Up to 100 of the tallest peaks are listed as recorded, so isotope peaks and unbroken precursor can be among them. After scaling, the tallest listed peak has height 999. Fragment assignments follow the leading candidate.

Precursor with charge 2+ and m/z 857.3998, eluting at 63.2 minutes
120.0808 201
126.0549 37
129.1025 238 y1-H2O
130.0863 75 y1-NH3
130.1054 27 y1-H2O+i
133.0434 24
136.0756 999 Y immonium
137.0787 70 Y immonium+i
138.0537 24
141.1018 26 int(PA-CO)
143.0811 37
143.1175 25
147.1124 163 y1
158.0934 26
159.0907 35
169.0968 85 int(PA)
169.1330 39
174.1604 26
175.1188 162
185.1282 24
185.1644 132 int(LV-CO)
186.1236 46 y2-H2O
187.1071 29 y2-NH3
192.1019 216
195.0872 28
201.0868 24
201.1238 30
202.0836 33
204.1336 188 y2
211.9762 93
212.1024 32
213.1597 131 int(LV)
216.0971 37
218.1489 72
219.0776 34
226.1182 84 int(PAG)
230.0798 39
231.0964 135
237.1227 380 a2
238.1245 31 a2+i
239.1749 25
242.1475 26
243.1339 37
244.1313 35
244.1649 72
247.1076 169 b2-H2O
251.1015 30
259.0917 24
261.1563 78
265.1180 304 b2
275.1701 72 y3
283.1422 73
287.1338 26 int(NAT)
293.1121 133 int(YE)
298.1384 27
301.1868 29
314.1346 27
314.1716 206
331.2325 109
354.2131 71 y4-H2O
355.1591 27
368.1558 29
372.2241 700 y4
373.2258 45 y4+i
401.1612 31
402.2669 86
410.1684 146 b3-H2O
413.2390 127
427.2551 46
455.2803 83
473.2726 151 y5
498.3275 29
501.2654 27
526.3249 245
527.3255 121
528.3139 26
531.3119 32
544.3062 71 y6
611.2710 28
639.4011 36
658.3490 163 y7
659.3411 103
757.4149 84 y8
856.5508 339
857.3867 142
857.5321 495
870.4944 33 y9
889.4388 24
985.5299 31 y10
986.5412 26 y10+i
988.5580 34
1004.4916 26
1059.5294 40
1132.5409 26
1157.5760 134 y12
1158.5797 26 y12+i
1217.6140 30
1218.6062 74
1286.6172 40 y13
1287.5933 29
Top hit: YTYEGDDLVNATPAGK (high, 99%)
Mods: none | Calculated monoisotopic mass: 1712.7893 Da | Mass error: -2.5 ppm | Backbone bonds with an ion: 13 of 15 | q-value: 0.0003 | Precursor neutral mass: 1712.785 Da | Order not shown by the fragments: Y1-T2, G5-D6

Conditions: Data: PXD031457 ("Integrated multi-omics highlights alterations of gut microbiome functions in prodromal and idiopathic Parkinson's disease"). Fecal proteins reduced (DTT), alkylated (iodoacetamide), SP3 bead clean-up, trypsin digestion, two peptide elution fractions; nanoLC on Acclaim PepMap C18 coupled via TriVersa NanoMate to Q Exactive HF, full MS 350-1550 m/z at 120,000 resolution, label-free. Conditions of this sample: organism: human gut metagenome; material: feces. Proteins were cut into peptides with trypsin. Data acquired on Q Exactive HF.